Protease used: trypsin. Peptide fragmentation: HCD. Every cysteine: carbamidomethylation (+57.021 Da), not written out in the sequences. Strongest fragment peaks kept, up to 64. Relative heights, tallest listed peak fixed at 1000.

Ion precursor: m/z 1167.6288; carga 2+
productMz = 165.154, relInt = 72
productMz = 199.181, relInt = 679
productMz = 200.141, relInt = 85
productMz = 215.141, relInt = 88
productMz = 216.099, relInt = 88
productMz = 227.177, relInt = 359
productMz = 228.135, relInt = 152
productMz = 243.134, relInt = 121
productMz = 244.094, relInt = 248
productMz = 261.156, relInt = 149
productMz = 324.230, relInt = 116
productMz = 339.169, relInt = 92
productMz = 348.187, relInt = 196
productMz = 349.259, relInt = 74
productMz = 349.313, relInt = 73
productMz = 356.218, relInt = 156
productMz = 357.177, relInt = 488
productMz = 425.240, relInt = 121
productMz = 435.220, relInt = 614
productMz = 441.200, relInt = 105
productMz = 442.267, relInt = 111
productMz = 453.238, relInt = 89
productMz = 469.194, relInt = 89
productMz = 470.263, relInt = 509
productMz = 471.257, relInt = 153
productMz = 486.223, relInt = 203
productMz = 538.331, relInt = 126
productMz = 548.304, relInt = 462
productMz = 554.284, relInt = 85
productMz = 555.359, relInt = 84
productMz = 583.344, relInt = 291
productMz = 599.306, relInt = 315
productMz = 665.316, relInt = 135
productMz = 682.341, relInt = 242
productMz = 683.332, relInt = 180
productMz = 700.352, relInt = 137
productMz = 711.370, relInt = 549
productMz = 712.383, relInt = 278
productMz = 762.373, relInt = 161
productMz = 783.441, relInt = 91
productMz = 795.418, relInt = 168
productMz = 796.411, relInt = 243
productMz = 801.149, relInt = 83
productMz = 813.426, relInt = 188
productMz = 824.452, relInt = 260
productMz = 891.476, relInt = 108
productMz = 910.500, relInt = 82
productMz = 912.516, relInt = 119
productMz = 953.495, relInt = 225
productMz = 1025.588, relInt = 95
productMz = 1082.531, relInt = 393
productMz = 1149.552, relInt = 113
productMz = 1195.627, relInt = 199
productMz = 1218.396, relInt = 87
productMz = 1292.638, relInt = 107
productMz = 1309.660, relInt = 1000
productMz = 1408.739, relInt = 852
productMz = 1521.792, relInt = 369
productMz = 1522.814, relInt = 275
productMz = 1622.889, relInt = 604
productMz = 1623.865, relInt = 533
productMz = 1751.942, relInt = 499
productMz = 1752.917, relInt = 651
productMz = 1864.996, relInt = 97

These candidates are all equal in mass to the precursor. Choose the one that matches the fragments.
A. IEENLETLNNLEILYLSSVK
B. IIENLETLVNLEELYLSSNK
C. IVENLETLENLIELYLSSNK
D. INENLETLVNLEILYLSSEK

Choose B, IIENLETLVNLEELYLSSNK. The number of matched b and y ions is 3 for A, 22 for B, 9 for C and 2 for D.

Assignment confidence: 0.99
Fragment annotation: y11+ (1309.660) | y12+ (1408.739) | a2+ (199.181) | y4+ (435.220) | y14+ (1622.889) | y6+ (711.370) | b14+ (1623.865) | b4+ (470.263) | internal IEN (357.177) | y5+ (548.304) | y9+ (1082.531) | y13+ (1521.792) | b2+ (227.177) | b5+ (583.344) | b6+ (712.383) | y7+ (824.452) | internal EN (244.094) | b7-NH3+ (796.411) | y8+ (953.495) | internal ENLE (486.223) | y10+ (1195.627) | y3+ (348.187) | b7+ (813.426) | b7-H2O+ (795.418) | b3+ (356.218) | internal NL (228.135) | y2+ (261.156) | internal IE (243.134) | a4+ (442.267) | y11-NH3+ (1292.638) | y16+ (1864.996) | b9+ (1025.588) | internal IEN-H2O (339.169) | b4-NH3+ (453.238) | internal TL (215.141) | internal EN-CO (216.099) | internal NL-CO (200.141)